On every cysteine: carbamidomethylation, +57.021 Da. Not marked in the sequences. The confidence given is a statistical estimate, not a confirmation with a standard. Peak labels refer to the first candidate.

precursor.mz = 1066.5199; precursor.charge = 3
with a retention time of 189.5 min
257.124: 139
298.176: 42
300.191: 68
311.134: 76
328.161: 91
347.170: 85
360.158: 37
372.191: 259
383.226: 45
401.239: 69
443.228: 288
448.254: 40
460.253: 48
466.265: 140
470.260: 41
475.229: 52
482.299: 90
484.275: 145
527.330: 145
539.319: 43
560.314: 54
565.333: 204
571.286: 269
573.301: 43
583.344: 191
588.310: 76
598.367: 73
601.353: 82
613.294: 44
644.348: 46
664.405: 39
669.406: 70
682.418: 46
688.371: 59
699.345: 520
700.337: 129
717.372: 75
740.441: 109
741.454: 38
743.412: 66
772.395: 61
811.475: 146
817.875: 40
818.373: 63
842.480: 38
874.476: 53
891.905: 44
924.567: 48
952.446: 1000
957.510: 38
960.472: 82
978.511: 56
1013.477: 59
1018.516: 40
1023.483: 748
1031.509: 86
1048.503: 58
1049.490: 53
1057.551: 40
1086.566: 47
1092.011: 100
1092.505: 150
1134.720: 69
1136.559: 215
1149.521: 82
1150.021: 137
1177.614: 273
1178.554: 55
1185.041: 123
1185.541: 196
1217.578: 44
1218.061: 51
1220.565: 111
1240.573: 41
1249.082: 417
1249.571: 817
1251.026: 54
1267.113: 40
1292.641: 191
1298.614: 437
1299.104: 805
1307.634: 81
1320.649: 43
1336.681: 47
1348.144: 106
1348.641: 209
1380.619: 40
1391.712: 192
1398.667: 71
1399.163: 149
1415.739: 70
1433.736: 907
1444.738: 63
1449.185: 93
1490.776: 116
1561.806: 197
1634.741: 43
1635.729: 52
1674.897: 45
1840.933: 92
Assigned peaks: 588.310 = y5+; 1031.509 = y9+; 1178.554 = y10+ +M(+15.99); 1380.619 = y12+ +SD; 1635.729 = y15+ +PSA; 818.373 = y15++; 891.905 = y16++ +F; 1013.477 = y18++ +SR; 1092.505 = y20++ +SA; 1150.021 = y21++ +D; 1185.541 = y22++ +A; 1249.571 = y24++ +GA; 1299.104 = y25++ +V; 1348.641 = y26++ +V; 1399.163 = y27++ +T; 300.191 = b3+ +SVI; 401.239 = b4+ +T; 601.353 = b6+ +TV; 1415.739 = b15+; 571.286 = y5-NH3+; 699.345 = y6-NH3+; 443.228 = y8-NH3++; 1217.578 = y24-CH4SO++; 1240.573 = y24-H2O++; 383.226 = b4-H2O+; 484.275 = b5-H2O+; 583.344 = b6-H2O+; 682.418 = b7-H2O+; 372.191 = int. SVQG
Match: SVITTVVGAADSASRFPSASDM(+15.99)ESVQGS(+27.99)IQR
Estimated probability: 0.60
Other contenders: SVITTVVGAADSASRFPSASDM(+15.99)ES(+27.99)VQGSIQR (confidence 0.10); none of these (confidence 0.30)
The site of the modification is ambiguous.
Observed mass: 3196.538 Da

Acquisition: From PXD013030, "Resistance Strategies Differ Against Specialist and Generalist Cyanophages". Recorded for this sample: organism: Synechococcus; treatment: uninfected. Protein cleavage by trypsin. Instrument and fragmentation method: Q Exactive, HCD.